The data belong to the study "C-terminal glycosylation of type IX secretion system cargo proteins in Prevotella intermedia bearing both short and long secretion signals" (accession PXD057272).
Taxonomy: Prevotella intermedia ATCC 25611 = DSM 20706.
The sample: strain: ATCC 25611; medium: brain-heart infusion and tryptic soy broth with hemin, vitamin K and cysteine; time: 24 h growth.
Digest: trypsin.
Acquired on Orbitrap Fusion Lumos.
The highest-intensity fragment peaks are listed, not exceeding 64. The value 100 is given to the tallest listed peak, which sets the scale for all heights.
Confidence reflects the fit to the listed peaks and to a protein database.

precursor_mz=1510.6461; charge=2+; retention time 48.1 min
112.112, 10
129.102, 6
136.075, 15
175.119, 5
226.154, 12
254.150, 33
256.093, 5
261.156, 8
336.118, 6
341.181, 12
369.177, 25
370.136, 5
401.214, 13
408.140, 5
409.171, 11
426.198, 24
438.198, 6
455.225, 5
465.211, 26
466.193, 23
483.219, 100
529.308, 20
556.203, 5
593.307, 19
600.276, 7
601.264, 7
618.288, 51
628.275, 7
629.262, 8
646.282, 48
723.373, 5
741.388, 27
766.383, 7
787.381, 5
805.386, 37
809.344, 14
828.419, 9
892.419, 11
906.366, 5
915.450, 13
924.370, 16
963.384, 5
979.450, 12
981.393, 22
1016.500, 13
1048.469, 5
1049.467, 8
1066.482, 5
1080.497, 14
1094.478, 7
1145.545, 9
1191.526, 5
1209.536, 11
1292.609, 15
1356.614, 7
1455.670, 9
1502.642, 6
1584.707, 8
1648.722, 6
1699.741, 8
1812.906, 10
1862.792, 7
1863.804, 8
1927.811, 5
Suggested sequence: (+26)-INDGGYYDGLYDEYFETSSPDKGM(ox)NK
Certainty: strong
Mods: an acetaldehyde adduct on the N-terminus and oxidation on M24
Calculated mass: 3019.2706 Da
Bond coverage: 19 of 25
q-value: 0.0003
Observed mass: 3019.278 Da
Order taken from the database: I1-N2, Y11-D12, E13-Y14, P20-D21, G23-M24, N25-K26
Peaks accounted for:
112.112, 10 a1
129.102, 6 y1-H2O
136.075, 15 immonium Y
175.119, 5 unassigned
226.154, 12 a2
254.150, 33 b2
256.093, 5 unassigned
261.156, 8 y2
336.118, 6 internal YDG
341.181, 12 a3
369.177, 25 b3
370.136, 5 unassigned
401.214, 13 y4-CH4SO
408.140, 5 internal YDE
409.171, 11 b4-NH3
426.198, 24 b4
438.198, 6 unassigned
455.225, 5 a5
465.211, 26 y4
466.193, 23 b5-NH3
483.219, 100 b5
529.308, 20 y5-CH4SO
556.203, 5 unassigned
593.307, 19 y5
600.276, 7 unassigned
601.264, 7 unassigned
618.288, 51 a6
628.275, 7 b6-H2O
629.262, 8 b6-NH3
646.282, 48 b6
723.373, 5 unassigned
741.388, 27 y7-CH4SO
766.383, 7 unassigned
787.381, 5 y7-H2O
805.386, 37 y7
809.344, 14 b7
828.419, 9 y8-CH4SO
892.419, 11 y8
906.366, 5 b8-H2O
915.450, 13 y9-CH4SO
924.370, 16 b8
963.384, 5 b9-H2O
979.450, 12 y9
981.393, 22 b9
1016.500, 13 y10-CH4SO
1048.469, 5 unassigned
1049.467, 8 unassigned
1066.482, 5 a10
1080.497, 14 y10
1094.478, 7 b10
1145.545, 9 y11-CH4SO
1191.526, 5 y11-H2O
1209.536, 11 y11
1292.609, 15 y12-CH4SO
1356.614, 7 y12
1455.670, 9 y13-CH4SO
1502.642, 6 y13-NH3
1584.707, 8 y14-CH4SO
1648.722, 6 y14
1699.741, 8 y15-CH4SO
1812.906, 10 unassigned
1862.792, 7 unassigned
1863.804, 8 unassigned
1927.811, 5 unassigned